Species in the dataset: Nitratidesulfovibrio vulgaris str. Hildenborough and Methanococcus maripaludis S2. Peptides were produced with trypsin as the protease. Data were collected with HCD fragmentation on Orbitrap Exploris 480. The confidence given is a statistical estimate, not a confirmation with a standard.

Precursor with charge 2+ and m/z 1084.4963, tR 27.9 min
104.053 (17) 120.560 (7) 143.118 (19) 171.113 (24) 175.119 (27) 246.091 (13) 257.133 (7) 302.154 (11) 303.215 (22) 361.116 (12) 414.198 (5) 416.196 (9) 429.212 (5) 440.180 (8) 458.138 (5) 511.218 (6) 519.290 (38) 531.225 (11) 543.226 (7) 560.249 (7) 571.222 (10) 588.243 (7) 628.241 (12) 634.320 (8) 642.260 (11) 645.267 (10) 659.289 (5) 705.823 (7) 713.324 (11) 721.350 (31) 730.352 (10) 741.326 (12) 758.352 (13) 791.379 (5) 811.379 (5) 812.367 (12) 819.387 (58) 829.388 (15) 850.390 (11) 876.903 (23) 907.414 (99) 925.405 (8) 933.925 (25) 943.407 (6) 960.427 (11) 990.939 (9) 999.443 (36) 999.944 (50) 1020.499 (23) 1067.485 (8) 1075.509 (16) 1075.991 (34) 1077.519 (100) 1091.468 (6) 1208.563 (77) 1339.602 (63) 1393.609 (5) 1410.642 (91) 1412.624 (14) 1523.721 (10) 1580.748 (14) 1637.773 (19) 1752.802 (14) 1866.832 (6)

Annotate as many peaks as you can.
175.119 is y1; 303.215 is y2; 519.290 is y4; 634.320 is y5; 721.350 is y6; 850.390 is y7; 907.414 is y8; 1020.499 is y9; 1077.519 is y10; 1208.563 is y11; 1339.602 is y12; 1410.642 is y13; 705.823 is y13++; 1523.721 is y14; 1580.748 is y15; 1637.773 is y16; 819.387 is y16++; 1752.802 is y17; 876.903 is y17++; 1866.832 is y18; 933.925 is y18++; 999.443 is y19++; 171.113 is b2; 302.154 is b3; 416.196 is b4; 531.225 is b5; 588.243 is b6; 645.267 is b7; 758.352 is b8; 829.388 is b9; 960.427 is b10; 1091.468 is b11; 1393.609 is y13-NH3; 925.405 is y18-NH3++; 571.222 is b6-NH3; 628.241 is b7-NH3; 741.326 is b8-NH3; 811.379 is b9-H2O; 812.367 is b9-NH3; 943.407 is b10-NH3; 143.118 is a2; 560.249 is a6; 730.352 is a8; 1075.991 is prec-NH3++; 246.091 is internal MN; 361.116 is internal MNN[+0.9840]; 104.053 is imm. M; 999.944 is y19++ iso1

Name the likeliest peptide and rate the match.
AVMNN[+0.9840]GGIAMMGIGESDSEKR, firm

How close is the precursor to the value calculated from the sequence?
Theoretical m/z 1084.4927; mass error +3.4 ppm.

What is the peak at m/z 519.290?
Peak m/z 519.290 -> y4: the last 4 residues (SEKR), charge 1+.

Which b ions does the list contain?
b2, b3, b4, b5, b6, b7, b8, b9, b10 and b11.

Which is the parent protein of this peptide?
Cell division protein FtsZ (ftsZ, Q6LXB6, Methanococcus maripaludis), residues 239 to 259.